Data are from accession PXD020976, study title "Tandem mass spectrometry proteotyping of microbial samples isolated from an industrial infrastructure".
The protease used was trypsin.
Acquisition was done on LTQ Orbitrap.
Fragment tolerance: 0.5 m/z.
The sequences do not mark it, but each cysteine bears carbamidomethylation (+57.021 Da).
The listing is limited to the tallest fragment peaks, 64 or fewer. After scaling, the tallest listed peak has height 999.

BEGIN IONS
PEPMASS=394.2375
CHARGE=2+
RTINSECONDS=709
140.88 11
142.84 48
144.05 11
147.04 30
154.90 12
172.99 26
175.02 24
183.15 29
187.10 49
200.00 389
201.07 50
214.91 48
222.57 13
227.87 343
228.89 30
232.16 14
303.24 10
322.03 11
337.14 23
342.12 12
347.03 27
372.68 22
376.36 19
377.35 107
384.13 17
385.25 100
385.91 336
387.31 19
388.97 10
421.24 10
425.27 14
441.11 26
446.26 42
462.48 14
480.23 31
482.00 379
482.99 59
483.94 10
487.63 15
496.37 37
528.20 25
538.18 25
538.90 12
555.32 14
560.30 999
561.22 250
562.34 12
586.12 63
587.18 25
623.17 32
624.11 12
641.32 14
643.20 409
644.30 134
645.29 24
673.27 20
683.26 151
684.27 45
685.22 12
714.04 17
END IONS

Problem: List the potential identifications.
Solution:
1) NINVSIK - 98%

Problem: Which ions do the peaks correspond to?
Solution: 147.04 y_1; 200.00 a_2; 227.87 b_2; 337.14 y_6^2+; 347.03 y_3; 385.25 precursor-H2O^2+; 441.11 b_4; 446.26 y_4; 528.20 b_5; 560.30 y_5; 561.22 y_5 M+1; 623.17 b_6-H2O; 624.11 b_6-H2O M+1; 673.27 y_6

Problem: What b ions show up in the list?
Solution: b2, b4 and b5.

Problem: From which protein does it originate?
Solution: 30S ribosomal protein S1 (rpsA, A0A1C0XIZ7, Ralstonia pickettii), residues 517 to 523 (not unique: other genes encoding it, 1).